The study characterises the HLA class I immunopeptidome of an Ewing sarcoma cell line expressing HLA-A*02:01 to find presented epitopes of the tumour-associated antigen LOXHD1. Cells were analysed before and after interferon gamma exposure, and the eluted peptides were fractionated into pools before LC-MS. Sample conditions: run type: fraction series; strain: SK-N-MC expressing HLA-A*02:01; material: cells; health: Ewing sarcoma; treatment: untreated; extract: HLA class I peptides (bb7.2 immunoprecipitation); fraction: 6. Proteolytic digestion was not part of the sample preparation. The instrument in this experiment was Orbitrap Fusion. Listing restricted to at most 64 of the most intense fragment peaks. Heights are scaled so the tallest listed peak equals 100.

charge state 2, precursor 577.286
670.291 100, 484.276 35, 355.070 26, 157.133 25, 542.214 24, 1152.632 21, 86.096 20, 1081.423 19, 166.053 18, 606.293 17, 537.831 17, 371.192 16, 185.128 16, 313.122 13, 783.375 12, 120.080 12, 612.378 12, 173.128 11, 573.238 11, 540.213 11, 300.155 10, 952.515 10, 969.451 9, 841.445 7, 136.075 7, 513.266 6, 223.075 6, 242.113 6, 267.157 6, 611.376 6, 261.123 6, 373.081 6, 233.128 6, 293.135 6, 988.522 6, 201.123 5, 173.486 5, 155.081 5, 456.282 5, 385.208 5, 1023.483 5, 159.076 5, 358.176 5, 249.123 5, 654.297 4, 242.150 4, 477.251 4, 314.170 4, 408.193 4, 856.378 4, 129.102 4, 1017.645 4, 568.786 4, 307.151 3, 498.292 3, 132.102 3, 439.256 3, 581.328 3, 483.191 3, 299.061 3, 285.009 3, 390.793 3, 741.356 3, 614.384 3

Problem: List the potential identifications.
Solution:
1) AIGELPPYFM(+15.99) - 0.99

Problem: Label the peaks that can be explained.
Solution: y5 at 670.291, b5 at 484.276, a2 at 157.133, immonium L/I at 86.096, y1 at 166.053, y5-CH4SO at 606.293, b4 at 371.192, b2 at 185.128, y2 at 313.122, y6 at 783.375, immonium F at 120.080, y4 at 573.238, int IGE at 300.155, b8 at 841.445, immonium Y at 136.075, int PY at 261.123, int PY-CO at 233.128, b9 at 988.522, a5 at 456.282, int PPY at 358.176, y2-CH4SO at 249.123, b3 at 242.150, int PYF at 408.193, b6 at 581.328
Probably mixed in: ALAELLGPYGM(+15.99), charge 2, m/z 575.80; its peaks: y2 at 223.075, b4 at 385.208, y4 at 483.191, b5 at 498.292, y5 at 540.213, b6 at 611.376